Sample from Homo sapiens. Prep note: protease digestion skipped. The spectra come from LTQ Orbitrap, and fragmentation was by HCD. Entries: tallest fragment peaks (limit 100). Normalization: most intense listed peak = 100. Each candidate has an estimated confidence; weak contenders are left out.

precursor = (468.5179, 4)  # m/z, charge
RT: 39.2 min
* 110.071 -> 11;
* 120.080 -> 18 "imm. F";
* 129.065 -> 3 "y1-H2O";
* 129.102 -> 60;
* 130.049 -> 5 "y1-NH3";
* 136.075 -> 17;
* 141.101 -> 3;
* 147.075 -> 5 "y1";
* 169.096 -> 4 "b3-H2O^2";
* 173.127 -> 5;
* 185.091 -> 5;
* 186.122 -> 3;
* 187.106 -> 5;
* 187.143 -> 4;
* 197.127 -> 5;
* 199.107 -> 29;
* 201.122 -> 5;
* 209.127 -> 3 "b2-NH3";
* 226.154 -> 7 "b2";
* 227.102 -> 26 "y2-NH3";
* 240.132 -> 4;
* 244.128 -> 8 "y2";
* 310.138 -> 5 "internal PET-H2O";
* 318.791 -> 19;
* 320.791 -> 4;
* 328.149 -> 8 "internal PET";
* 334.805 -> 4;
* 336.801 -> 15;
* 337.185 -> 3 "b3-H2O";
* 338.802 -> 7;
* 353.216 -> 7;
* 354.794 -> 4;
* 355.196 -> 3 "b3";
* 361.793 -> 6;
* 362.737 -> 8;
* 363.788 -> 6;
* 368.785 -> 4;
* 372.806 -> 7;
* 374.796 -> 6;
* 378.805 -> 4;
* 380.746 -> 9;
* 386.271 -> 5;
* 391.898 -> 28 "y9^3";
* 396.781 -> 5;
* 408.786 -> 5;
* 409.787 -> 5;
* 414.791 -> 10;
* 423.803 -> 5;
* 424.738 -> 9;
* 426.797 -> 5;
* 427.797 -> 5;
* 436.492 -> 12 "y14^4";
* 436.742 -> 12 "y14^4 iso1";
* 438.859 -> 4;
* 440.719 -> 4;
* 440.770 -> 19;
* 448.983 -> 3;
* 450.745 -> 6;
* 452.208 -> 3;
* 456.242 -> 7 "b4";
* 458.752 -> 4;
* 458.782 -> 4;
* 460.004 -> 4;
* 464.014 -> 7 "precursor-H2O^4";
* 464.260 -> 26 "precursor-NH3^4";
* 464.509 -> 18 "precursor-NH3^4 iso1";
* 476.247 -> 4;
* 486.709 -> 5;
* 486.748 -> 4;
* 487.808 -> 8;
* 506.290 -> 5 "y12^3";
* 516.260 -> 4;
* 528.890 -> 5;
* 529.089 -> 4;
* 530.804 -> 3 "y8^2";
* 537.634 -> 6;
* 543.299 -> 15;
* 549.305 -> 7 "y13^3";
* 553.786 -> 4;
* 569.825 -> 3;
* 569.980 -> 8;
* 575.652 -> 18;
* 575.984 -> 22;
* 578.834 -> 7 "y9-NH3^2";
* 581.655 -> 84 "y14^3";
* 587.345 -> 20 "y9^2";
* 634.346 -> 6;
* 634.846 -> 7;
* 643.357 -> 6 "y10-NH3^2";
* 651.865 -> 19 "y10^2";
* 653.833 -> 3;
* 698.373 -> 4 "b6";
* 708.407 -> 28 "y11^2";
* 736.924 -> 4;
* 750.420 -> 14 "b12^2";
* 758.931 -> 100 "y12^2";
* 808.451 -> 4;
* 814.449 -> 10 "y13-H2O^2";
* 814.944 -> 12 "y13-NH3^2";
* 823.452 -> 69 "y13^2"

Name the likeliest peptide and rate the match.
KPETIELRTFQRKPQ
Match confidence: 99%